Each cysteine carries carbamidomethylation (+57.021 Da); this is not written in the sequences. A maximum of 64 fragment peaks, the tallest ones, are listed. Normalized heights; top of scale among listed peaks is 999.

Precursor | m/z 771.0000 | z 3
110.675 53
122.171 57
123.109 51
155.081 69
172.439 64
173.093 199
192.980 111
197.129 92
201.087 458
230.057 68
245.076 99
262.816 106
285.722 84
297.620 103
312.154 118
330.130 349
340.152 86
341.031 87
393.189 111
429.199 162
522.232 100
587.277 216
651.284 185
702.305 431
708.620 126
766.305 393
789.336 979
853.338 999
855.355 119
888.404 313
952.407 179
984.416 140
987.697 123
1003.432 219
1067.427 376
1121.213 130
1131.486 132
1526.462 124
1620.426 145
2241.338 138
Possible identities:
#1 AEEVEDETVELDVSDEEM[+15.9949]AR (99%)
Modified residues: oxidation on M18 | Chemical formula: C92H147N23O44S | Explained intensity: 73% | Cleavages seen: 10 of 19 | Protein: M-phase phosphoprotein 6 (MPHOSPH6, Q99547) | Location: 97-116 | Species: Homo sapiens
Interpreted peaks:
853.338: y7
789.336: y7-CH4SO
201.087: b2
702.305: y6-CH4SO
766.305: y6
1067.427: y9
330.130: b3
888.404: y8-CH4SO
1003.432: y9-CH4SO
587.277: y5-CH4SO
173.093: a2
651.284: y5
952.407: y8
429.199: b4
984.416: b9-H2O
393.189: y3
522.232: y4
245.076: internal ED

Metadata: Sampled organism(s): Homo sapiens. Proteins were subjected to digestion with trypsin. Fragment ions were generated by HCD.